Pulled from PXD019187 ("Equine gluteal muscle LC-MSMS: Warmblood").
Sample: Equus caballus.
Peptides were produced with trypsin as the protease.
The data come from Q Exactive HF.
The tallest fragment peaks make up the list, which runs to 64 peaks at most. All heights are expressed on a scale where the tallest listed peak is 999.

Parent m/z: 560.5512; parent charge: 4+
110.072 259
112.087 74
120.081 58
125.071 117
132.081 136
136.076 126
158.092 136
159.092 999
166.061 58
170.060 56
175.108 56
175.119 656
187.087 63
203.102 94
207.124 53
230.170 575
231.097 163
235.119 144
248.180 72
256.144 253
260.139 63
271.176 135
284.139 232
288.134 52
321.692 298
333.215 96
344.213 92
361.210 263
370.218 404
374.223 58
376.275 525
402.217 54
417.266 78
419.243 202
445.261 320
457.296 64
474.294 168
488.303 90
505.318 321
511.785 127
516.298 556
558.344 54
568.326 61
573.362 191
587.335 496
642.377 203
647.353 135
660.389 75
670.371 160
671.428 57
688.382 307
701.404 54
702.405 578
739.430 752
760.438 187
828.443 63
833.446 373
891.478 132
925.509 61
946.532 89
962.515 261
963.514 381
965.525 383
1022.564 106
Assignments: {"y1 +K(+229.16)": 376.275, "y2 +E": 505.318, "y3 +H": 642.377, "y3^2": 321.692, "y4 +P": 739.430, "y4^2": 370.218, "y5 +W": 925.509, "y6 +P": 1022.564, "y6^2": 511.785, "y7^2 +L": 568.326, "b2 +(+229.16)-SG": 374.223, "b3 +A": 445.261, "b4 +A": 516.298, "b5 +A": 587.335, "b6 +T": 688.382, "y4-H2O^2": 361.210, "b6-H2O": 670.371, "a3": 417.266, "a4": 488.303, "a6": 660.389, "int. TE-CO": 203.102, "int. PH-CO": 207.124, "int. TE": 231.097, "int. PH": 235.119, "int. PW-CO": 256.144, "int. TW-CO": 260.139, "int. PW": 284.139, "int. TW": 288.134, "H immonium": 110.072, "W immonium": 159.092, "whole tag": 230.170}
Top candidate: (+229.16)-SGAAATWTELPWPHEK(+229.16) [0.99]
Calculated monoisotopic mass: 2238.1839 Da | Precursor mass error: -3.7 ppm | Share of listed intensity explained: 60% | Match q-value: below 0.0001 | Protein match: Hemopexin (HPX, F6X1I8) | Protein's organism: Equus caballus | Precursor neutral mass: 2238.176 Da | Residues whose order the peaks leave open: S1-G2, W7-E9
Further peaks fit a co-eluting peptide: (+229.16)-MIVEMLR, 2+, precursor 560.82. Ions: y1 175.119, y3 419.243, b2 474.294, b3 573.362, y5 647.353, b4 702.405, y6 760.438, b5 833.446, b6 946.532